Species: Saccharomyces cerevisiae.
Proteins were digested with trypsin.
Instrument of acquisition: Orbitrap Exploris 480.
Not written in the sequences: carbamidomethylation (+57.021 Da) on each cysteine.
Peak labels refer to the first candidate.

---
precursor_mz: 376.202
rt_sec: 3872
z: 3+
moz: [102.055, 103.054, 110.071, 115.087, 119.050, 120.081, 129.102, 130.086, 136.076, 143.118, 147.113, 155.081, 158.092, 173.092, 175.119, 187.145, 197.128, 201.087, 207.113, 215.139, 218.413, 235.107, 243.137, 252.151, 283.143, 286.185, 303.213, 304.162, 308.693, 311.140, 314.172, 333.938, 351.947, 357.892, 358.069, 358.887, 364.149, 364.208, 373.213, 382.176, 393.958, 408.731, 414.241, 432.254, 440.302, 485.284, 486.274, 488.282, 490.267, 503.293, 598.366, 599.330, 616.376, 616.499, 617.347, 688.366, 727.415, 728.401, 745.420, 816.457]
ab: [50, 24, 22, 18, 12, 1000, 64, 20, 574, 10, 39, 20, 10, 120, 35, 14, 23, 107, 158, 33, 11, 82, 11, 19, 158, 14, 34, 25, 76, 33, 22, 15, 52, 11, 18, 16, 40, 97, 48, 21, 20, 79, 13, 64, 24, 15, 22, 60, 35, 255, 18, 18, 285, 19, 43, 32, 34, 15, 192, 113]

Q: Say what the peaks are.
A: 147.113: y1 +K, 303.213: y2 +R, 432.254: y3 +E, 503.293: y4 +A, 252.151: y4²⁺, 616.376: y5 +L, 308.693: y5²⁺, 745.420: y6 +E, 373.213: y6²⁺, 816.457: y7 +A, 408.731: y7²⁺, 490.267: y8²⁺ +Y, 311.140: b2 +FY, 382.176: b3 +A, 129.102: y1-H2O, 130.086: y1-NH3, 286.185: y2-NH3, 414.241: y3-H2O, 485.284: y4-H2O, 598.366: y5-H2O, 727.415: y6-H2O, 728.401: y6-NH3, 364.208: y6-H2O²⁺, 283.143: a2, 173.092: int. AE-CO, 201.087: int. AE, 207.113: int. YA-CO, 235.107: int. YA, 314.172: int. AEL, 364.149: int. YAE, 102.055: imm(E), 120.081: imm(F), 136.076: imm(Y)

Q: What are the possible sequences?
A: FYAELAERK (99%)